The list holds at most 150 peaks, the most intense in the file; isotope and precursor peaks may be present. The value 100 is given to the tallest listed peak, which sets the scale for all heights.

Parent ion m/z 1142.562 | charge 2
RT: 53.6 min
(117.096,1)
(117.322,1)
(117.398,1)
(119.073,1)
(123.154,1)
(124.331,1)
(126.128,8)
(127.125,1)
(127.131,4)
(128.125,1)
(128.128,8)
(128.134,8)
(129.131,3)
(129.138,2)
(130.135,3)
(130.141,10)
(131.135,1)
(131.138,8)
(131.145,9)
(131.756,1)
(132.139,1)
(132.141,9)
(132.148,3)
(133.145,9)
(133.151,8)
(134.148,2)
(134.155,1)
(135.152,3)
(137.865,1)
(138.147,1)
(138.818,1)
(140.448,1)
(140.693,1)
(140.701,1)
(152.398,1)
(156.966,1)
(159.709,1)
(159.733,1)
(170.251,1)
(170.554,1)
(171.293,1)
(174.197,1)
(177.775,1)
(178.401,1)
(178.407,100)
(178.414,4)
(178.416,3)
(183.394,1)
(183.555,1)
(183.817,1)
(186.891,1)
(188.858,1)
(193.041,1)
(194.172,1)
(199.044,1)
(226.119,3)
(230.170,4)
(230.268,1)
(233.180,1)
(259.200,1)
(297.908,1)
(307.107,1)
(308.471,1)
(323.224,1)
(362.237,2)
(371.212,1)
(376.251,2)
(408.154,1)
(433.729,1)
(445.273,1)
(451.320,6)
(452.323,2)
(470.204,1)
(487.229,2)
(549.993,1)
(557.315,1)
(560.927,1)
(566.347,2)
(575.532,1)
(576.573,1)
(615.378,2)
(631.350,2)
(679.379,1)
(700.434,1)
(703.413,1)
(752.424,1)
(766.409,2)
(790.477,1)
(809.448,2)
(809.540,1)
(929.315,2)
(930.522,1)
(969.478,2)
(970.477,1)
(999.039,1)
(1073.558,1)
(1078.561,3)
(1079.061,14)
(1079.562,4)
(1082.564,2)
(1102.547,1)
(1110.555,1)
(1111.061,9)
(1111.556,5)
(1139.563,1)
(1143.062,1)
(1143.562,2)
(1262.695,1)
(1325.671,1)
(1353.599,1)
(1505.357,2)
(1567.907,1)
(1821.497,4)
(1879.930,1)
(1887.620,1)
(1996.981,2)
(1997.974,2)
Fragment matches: 451.320 y1, 566.347 y2, 752.424 y3, 809.448 y4, 969.478 y5, 1082.564 y6, 362.237 b1, 679.379 b4, 766.409 b5, 445.273 b2-CH4SO, 615.378 b4-CH4SO, 1110.555 precursor-CH4SO++, 126.128 tag reporter, 127.125 tag reporter, 127.131 tag reporter, 128.125 tag reporter, 128.128 tag reporter, 128.134 tag reporter, 129.131 tag reporter, 129.138 tag reporter, 130.135 tag reporter, 130.141 tag reporter, 131.135 tag reporter, 131.138 tag reporter, 131.145 tag reporter, 132.139 tag reporter, 132.141 tag reporter, 132.148 tag reporter, 133.145 tag reporter, 133.151 tag reporter, 134.148 tag reporter, 134.155 tag reporter, 135.152 tag reporter, 452.323 y1 13C, 970.477 y5 13C
Candidate: (tmtpro)-GM(ox)GLSM(ox)GTMIC(cam)GWDK(tmtpro)
Estimated probability: 0.50
Lower-ranked matches: (tmtpro)-GM(ox)GLSMGTM(ox)IC(cam)GWDK(tmtpro) (confidence 0.35)
Localization is not certain.
Protein: Proteasome subunit beta type-5 (PSMB5, P28074); Residues: 151-165; Observed mass: 2283.109 Da

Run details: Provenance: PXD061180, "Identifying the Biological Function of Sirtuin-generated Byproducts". The sample was prepared from Homo sapiens. Experimental condition: strain: HCT116; material: cell lysate; extract: soluble fraction after 48-58 °C heat gradient; multiplexed treatments: water control, O-acetyl-ADP-ribose, ADP-ribose, nicotinamide, NAD, AMP (1 mM each). Digestion was done with trypsin. The instrument was Orbitrap Fusion Lumos, and the fragmentation method was HCD.